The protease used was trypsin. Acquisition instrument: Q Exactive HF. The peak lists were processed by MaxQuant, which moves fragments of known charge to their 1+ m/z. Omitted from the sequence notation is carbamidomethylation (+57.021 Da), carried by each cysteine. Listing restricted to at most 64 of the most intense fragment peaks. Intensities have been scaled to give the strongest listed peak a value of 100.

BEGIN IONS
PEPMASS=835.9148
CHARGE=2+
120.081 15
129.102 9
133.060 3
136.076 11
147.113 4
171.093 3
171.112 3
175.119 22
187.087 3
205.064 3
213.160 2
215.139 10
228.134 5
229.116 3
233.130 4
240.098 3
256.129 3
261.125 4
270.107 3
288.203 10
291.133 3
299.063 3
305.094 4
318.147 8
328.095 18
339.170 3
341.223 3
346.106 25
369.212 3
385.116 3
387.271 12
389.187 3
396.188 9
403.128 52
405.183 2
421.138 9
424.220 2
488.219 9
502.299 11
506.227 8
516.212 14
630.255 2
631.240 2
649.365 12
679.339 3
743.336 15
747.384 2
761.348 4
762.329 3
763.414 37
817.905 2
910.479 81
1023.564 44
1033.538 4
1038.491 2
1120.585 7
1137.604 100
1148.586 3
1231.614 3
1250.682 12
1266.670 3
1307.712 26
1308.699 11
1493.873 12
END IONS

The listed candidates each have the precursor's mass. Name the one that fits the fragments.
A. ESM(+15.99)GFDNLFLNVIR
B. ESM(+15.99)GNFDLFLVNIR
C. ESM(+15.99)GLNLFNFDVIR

Which one? C, ESM(+15.99)GLNLFNFDVIR. Matched b and y ions per candidate: 6 for A, 5 for B and 13 for C.

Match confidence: secure
Peaks accounted for: y(1) (175.119), y(2) (288.203), y(3) (387.271), y(4) (502.299), y(5) (649.365), y(6) (763.414), y(7) (910.479), y(8) (1023.564), y(9) (1137.604), y(10) (1250.682), y(11) (1307.712), b(4) (421.138), b(7) (761.348), y(9)-NH3 (1120.585), b(3)-H2O (346.106), b(4)-H2O (403.128), b(5)-H2O (516.212), b(6)-H2O (630.255), b(6)-NH3 (631.240), b(7)-H2O (743.336), int GL (171.112), int M(+15.99)G (205.064), int VI (213.160), int LN (228.134), int M(+15.99)GL (318.147), int SM(+15.99)GL (405.183), F immonium (120.081)